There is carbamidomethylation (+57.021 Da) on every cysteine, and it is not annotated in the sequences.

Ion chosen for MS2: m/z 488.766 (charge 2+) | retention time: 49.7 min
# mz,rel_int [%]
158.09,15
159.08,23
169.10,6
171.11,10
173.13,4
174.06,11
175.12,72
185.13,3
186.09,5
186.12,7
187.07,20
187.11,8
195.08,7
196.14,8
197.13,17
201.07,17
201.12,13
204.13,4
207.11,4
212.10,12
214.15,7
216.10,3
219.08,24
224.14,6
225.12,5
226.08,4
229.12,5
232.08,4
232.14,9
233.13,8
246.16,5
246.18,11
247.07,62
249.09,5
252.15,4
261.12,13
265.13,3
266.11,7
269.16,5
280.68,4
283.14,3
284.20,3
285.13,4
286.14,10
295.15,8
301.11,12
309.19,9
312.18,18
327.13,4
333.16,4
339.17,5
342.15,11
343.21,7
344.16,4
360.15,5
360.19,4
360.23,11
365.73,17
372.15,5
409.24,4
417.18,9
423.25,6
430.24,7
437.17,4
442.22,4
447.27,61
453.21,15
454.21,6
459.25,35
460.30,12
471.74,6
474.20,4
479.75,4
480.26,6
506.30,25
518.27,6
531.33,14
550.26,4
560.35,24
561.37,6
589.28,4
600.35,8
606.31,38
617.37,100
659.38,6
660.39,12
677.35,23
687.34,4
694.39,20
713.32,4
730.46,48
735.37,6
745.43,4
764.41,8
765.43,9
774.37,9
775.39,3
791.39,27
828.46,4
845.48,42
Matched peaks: y1 +R (175.12) | y3 +GK (360.23) | y4 +S (447.27) | y4++ (224.14) | y5 +I (560.35) | y5++ (280.68) | y6 +G (617.37) | y6++ (309.19) | y7 +L (730.46) | y7++ (365.73) | y8 +D (845.48) | y8++ (423.25) | b2 +MD (247.07) | b4 +LG (417.18) | y1-NH3 (158.09) | y3-NH3 (343.21) | y4-NH3 (430.24) | y6-NH3 (600.35) | y8-NH3 (828.46) | b3-H2O (342.15) | a2 (219.08) | LG internal (171.11) | IS-CO internal (173.13) | GK internal (186.12) | IS internal (201.12) | DL internal (229.12) | LGI internal (284.20) | DLG internal (286.14)
Candidate sequences:
* MDLGISGKR 99%
Modifications: none
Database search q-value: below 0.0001
Precursor neutral mass: 975.517 Da
Order taken from the database: G7-K8

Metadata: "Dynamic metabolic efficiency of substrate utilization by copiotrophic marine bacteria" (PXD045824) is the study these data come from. The study covers Alteromonas macleodii and Ruegeria pomeroyi DSS-3. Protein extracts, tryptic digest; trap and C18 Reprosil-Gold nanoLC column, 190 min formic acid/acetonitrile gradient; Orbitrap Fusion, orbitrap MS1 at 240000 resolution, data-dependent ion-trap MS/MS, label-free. The sample: strain: DSS-3; material: cells; medium: glucose + acetate. The digest was prepared with trypsin. MS/MS acquired on Orbitrap Fusion.